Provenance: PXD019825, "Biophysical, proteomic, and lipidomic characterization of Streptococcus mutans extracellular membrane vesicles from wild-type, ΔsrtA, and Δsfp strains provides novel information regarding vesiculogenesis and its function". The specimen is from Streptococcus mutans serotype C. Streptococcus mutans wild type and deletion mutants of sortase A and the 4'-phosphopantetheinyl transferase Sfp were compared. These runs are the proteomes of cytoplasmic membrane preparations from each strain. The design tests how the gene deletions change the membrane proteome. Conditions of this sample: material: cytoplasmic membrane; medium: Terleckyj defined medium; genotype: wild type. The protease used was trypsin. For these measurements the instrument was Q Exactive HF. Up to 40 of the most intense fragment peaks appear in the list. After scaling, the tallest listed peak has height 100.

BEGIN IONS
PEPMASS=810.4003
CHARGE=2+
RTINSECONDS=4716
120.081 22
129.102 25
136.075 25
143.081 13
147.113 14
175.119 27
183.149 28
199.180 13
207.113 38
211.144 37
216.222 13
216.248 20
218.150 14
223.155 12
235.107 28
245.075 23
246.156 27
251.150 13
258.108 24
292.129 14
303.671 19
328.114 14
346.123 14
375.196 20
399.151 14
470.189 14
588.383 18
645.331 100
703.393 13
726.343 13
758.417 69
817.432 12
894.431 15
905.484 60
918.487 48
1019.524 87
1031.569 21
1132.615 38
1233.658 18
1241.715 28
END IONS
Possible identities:
#1 AADETLNFIGNVEAR (0.99)
Modified residues: none | Formula: C69H110N20O25 | Precursor mass error: -5.6 ppm | Bonds covered: 11 of 14 | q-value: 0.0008 | Protein match: Phosphate acyltransferase (plsX, Q8DWL9) | Location: 197-211 | Protein's organism: Streptococcus mutans | Observed mass: 1618.786 Da | Specificity: one end was not made by the enzyme | Order not shown by the fragments: G10-V12
Ion assignments:
ion	m/z
immonium F	120.081
b2	143.081
y1	175.119
internal DE	245.075
y2	246.156
b3	258.108
internal DET-H2O	328.114
internal DET	346.123
y3	375.196
b5-H2O	470.189
y6	645.331
y7	758.417
y8	905.484
y9	1019.524
y10	1132.615
y11	1233.658